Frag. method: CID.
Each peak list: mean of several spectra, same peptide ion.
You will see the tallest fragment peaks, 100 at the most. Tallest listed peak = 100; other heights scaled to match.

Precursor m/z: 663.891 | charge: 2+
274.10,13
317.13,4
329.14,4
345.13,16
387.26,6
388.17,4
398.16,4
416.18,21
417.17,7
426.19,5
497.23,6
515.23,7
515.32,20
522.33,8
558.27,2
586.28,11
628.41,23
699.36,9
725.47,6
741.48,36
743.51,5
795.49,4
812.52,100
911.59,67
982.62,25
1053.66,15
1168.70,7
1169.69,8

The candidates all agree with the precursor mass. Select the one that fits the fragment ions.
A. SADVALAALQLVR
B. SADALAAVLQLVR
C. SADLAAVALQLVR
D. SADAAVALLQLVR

SADAAVALLQLVR, candidate D. Ion types: b and y; matched: 7 for A, 9 for B, 7 for C and 15 for D.

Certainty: secure, 99%
Explained peaks:
  387.26 y3 +LVR
  515.32 y4 +Q
  628.41 y5 +L
  741.48 y6 +L
  812.52 y7 +A
  911.59 y8 +V
  982.62 y9 +A
  1053.66 y10 +A
  1168.70 y11 +D
  274.10 b3 +SAD
  345.13 b4 +A
  416.18 b5 +A
  515.23 b6 +V
  586.28 b7 +A
  699.36 b8 +L
  795.49 y7-NH3
  398.16 b5-H2O
  497.23 b6-H2O
  317.13 a4
  388.17 a5
  558.27 a7
  329.14 internal ADAA
  417.17 b5 13C
  1169.69 y11 13C